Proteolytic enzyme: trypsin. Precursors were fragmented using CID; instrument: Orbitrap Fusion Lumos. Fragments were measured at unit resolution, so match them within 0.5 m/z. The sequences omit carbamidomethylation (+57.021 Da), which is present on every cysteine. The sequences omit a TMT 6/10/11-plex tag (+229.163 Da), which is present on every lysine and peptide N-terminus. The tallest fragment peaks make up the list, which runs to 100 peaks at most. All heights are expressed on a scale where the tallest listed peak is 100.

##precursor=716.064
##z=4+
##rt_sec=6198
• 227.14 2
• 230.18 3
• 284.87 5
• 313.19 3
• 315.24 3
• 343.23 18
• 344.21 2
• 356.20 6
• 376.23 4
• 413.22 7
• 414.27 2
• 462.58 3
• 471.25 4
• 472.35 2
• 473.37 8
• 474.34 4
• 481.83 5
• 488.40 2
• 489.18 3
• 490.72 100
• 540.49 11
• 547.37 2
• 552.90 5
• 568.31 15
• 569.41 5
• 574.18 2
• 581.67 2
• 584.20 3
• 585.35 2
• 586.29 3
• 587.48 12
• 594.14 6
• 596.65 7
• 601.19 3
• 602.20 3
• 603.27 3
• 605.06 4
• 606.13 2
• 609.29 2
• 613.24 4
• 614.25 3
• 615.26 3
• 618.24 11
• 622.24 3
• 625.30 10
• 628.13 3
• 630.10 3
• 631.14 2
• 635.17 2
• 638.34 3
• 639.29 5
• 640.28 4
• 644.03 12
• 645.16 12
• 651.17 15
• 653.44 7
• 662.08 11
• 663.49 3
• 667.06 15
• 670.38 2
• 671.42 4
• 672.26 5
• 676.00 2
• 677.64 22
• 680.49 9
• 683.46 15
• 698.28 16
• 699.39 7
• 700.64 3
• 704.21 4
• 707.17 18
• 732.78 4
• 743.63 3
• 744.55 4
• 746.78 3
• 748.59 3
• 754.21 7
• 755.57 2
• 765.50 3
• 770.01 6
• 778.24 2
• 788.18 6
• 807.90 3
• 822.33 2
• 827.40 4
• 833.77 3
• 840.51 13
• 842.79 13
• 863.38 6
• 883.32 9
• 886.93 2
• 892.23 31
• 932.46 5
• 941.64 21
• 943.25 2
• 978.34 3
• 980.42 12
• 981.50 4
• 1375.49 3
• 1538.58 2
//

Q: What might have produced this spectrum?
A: LFPEFDDS(+79.97)DYDEVPEEGPGAPAR
Chance of being right: 0.99

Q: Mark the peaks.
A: [(315.24, "a1"), (343.23, "y3 or b1"), (471.25, "y5"), (490.72, "y10 2+"), (540.49, "y11 2+"), (568.31, "y6"), (587.48, "b3"), (625.30, "y7"), (662.08, "y13 2+"), (827.40, "b11 2+"), (842.79, "b12-H3PO4 2+"), (863.38, "b5"), (883.32, "y9"), (892.23, "b12 2+ or b13-H3PO4 2+"), (941.64, "b13 2+"), (980.42, "y10"), (981.50, "y10 iso1"), (1375.49, "b9"), (1538.58, "b10")]